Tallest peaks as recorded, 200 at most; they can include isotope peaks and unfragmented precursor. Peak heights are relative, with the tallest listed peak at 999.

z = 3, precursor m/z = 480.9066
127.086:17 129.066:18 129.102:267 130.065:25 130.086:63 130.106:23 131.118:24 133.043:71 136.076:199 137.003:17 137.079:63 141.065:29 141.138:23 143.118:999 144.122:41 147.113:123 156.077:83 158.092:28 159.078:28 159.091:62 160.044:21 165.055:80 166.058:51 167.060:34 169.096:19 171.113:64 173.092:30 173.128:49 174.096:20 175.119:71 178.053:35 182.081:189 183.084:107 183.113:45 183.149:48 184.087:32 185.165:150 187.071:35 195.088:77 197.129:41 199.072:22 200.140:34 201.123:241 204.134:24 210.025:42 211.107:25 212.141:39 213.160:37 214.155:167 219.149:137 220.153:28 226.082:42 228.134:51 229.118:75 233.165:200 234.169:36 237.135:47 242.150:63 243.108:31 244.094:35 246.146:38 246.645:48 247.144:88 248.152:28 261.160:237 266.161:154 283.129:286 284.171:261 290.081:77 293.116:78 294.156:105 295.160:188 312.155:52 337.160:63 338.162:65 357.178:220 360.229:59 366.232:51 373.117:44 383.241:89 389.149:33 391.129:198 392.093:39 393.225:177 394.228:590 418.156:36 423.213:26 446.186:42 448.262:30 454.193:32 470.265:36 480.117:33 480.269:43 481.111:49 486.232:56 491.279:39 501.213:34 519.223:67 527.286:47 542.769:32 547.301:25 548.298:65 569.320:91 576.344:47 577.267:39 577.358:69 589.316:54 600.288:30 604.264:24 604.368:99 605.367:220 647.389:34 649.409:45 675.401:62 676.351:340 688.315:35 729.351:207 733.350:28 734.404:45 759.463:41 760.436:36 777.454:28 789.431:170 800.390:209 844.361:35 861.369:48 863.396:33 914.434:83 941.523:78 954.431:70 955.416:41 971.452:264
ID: (cam)-IADLGNAC(cam)WVHK [90%]
Elemental formula: C63H97N19O18S | Calculated monoisotopic mass: 1439.6980 Da | Bonds covered: 11 of 11 | Residues the ladder does not order: none
Peak identities: y1-H2O+ = 129.102, y1-NH3+ = 130.086, y1-H2O+ iso1 = 130.106, imm(C(cam)) = 133.043, a1+ = 143.118, a1+ iso1 = 144.122, y1+ = 147.113, imm(W) = 159.091, b1+ = 171.113, a2+ = 214.155, b2+ = 242.150, internal GNA = 243.108, y2-H2O+ = 266.161, y2+ = 284.171, b3+ = 357.178, y3+ = 383.241, internal AC(cam)W = 418.156, internal WVH = 423.213, internal C(cam)WV = 446.186, b4+ = 470.265, y8++ = 486.232, b5+ = 527.286, y9++ = 542.769, y4+ = 569.320, y10++ = 600.288, y5+ = 729.351, y6+ = 800.390, y7+ = 914.434, y8-NH3+ = 954.431, y8+ = 971.452

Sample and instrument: The sample derives from Mus musculus. Sample conditions: strain: EGFP-SSC cell line; material: spermatogonial stem cell lysate; treatment: H3S10ph peptide bait; time: 48 h differentiation co-culture; extract: biotin-streptavidin peptide pull-down, on-bead digest. Digestion protease: trypsin. Instrument | Orbitrap Fusion Lumos. Multiply charged fragments may be listed at their singly charged m/z, since the data were charge-deconvoluted.